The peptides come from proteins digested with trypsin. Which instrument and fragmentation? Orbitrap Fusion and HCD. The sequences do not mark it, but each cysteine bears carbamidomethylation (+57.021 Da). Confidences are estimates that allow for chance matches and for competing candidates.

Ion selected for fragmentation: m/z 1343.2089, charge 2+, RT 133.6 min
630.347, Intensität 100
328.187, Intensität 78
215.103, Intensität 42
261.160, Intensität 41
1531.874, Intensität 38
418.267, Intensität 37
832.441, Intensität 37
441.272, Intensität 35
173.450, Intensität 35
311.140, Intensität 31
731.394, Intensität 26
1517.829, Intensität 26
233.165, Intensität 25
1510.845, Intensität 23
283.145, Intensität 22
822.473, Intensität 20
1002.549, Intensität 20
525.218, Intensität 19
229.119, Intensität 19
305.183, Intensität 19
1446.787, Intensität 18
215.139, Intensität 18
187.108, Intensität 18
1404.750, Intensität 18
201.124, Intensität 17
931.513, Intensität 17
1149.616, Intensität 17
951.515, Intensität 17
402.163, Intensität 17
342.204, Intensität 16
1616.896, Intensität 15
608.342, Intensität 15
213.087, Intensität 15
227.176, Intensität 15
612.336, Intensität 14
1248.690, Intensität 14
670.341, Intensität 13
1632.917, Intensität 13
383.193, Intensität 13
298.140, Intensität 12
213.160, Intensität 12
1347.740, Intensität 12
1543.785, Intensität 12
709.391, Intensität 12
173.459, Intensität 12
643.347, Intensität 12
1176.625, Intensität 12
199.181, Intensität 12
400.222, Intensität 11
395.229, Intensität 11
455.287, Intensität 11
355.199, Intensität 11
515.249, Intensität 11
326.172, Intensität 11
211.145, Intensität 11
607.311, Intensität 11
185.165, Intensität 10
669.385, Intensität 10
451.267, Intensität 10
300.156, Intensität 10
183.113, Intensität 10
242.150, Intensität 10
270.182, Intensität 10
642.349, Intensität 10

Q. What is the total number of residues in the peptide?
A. Number of residues: 25.

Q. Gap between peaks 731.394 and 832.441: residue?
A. The step is 101.047; threonine (T) has residue mass 101.048 and matches it.

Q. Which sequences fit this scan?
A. IFITNADVAETYVVFAVTTPDIGTK [99%]

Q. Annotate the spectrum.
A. a2 (233.165), b2 (261.160), internal-VAE (300.156), y3 (305.183), internal-PDI (326.172), internal-PDIG (383.193), internal-ITNA (400.222), internal-TNAD (402.163), y4 (418.267), y6-18 (612.336), y6 (630.347), b6-17 (643.347), y7 (731.394), y8 (832.441), y9 (931.513), y10 (1002.549), y11 (1149.616), y12 (1248.690)

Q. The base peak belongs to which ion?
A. Peak at m/z 630.347, assigned y6: the last 6 residues (PDIGTK), charge 1+.

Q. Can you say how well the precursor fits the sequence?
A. The expected m/z is 1343.2047, making the error +3.1 ppm.

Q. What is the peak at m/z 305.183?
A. At m/z 305.183 the ion is y3, which denotes the last 3 residues (GTK), charge 1+.

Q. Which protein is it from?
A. Rubredoxin (bcd, D5RDA0), residues 155 to 179.